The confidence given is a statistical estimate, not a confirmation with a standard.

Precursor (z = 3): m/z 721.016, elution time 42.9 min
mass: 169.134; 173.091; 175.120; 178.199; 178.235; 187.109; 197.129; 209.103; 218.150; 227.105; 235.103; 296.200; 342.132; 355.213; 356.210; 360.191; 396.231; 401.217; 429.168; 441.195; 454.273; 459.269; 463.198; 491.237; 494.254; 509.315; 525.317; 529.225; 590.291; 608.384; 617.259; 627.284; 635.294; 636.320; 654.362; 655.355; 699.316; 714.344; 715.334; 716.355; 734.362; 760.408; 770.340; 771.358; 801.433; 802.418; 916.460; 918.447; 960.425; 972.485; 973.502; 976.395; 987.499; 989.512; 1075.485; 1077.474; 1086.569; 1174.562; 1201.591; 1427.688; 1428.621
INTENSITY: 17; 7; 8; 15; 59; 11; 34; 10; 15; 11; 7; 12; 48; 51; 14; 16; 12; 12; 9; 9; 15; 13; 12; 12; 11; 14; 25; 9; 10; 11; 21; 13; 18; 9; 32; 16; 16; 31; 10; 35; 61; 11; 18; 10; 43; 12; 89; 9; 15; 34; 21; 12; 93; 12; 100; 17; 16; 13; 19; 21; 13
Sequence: VPVYMGSPEDVADFEAVHAK
Probability: 98%
Cleavages seen: 14 of 19; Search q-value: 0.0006; Precursor neutral mass: 2160.026 Da
Marked peaks:
b10: 1075.485
y9: 987.499
y8: 916.460
b7: 734.362
y3: 355.213
internal PED: 342.132
y7: 801.433
b7-H2O: 716.355
b2: 197.129
y6: 654.362
y13++: 714.344
y5: 525.317
y13: 1427.688
y11: 1201.591
internal PVYMGS: 635.294
a2: 169.134
y10: 1086.569
y2: 218.150
y4: 454.273
b11: 1174.562
b4: 459.269
b3: 296.200
internal PVYM: 491.237
y7++: 401.217
internal PE: 227.105
y9++: 494.254
prec-NH3+++: 715.334
internal HA: 209.103
internal SPED: 429.168

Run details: Biological source: Pyropia haitanensis. Experimental condition: material: thalli; treatment: hydrated (control). Proteins were proteolysed with trypsin. The fragmentation method was HCD, and the measurements were made on Orbitrap Fusion Lumos.